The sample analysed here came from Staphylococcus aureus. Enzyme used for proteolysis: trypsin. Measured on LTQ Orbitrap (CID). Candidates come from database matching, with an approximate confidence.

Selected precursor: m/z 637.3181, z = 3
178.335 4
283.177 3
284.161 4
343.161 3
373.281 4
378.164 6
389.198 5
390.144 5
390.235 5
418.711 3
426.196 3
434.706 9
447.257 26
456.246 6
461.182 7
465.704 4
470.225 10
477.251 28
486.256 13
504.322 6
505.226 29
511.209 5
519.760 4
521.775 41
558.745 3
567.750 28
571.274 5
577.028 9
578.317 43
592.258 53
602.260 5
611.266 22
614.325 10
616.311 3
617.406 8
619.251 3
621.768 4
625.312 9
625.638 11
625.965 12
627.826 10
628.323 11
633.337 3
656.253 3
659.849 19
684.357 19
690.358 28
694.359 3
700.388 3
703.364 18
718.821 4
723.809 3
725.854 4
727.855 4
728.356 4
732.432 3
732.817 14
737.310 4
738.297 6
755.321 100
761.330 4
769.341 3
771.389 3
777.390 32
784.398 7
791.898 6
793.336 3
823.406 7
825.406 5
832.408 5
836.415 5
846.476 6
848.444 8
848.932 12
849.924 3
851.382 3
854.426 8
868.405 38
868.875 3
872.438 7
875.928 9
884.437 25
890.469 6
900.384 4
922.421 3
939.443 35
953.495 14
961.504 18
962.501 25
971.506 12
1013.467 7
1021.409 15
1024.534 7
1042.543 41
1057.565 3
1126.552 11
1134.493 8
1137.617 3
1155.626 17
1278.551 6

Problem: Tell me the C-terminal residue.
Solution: K, that is, lysine.

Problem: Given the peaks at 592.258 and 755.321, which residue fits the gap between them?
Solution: Subtraction gives 163.063, which matches the residue mass of tyrosine (Y) (163.063).

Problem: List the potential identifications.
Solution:
1. AAAELDISTVAIYSNEDK (99%)

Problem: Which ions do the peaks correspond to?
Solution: 505.226 y4 | 592.258 y5 | 755.321 y6 | 378.164 y6^2 | 868.405 y7 | 434.706 y7^2 | 939.443 y8 | 470.225 y8^2 | 519.760 y9^2 | 727.855 y13^2 | 784.398 y14^2 | 884.437 y16^2 | 343.161 b4 | 456.246 b5 | 571.274 b6 | 684.357 b7 | 771.389 b8 | 872.438 b9 | 971.506 b10 | 1042.543 b11 | 1155.626 b12 | 737.310 y6-18 | 738.297 y6-17 | 851.382 y7-17 | 426.196 y7-17^2 | 922.421 y8-17 | 875.928 y16-17^2 | 854.426 b9-18 | 953.495 b10-18 | 1024.534 b11-18 | 1137.617 b12-18 | 728.356 y13^2 13C

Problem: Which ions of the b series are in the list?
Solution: b4, b5, b6, b7, b8, b9, b10, b11 and b12.

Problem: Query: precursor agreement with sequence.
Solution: Calculated m/z: 637.3178; error: +0.4 ppm.

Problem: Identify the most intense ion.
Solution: The m/z 755.321 peak is y6, meaning the last 6 residues (YSNEDK), charge 1+.